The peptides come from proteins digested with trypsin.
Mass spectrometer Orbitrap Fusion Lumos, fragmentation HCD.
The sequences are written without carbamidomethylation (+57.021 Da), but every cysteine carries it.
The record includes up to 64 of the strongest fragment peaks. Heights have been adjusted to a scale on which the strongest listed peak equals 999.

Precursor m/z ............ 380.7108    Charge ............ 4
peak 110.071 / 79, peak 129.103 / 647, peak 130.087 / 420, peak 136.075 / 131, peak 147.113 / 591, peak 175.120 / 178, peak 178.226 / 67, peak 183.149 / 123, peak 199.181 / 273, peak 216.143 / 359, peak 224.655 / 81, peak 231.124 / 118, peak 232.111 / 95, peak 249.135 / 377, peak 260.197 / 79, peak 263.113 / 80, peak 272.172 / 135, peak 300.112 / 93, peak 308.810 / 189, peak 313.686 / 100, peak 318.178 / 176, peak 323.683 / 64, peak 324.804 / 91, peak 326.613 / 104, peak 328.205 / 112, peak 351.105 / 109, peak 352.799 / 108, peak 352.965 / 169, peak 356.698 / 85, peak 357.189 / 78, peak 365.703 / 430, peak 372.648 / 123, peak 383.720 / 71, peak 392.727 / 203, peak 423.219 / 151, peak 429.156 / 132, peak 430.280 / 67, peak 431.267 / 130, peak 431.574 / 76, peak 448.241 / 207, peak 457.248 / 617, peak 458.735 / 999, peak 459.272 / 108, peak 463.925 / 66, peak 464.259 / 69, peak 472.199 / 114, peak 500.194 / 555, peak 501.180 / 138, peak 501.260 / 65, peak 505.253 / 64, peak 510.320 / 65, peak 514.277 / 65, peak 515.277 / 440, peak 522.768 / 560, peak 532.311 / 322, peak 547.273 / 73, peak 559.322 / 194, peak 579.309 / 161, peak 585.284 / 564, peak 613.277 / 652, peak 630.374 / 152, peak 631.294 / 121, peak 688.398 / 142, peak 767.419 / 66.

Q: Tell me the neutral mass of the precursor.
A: In daltons, 1518.814, from (m/z − 1.00728) × 4.

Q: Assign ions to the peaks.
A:
110.071,Imm-H
175.120,y1
249.135,b2-NH3
272.172,y2
328.205,y5++
383.720,y6-H2O++
392.727,y6++
448.241,y7-H2O++
457.248,y7++
459.272,b4-NH3
510.320,y4-NH3
522.768,y8++
579.309,y9++
767.419,y6-NH3

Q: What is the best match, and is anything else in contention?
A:
  KHPLMEEQVRPR (0.99)

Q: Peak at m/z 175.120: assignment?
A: m/z 175.120 is y1: the last residue (R), charge 1+.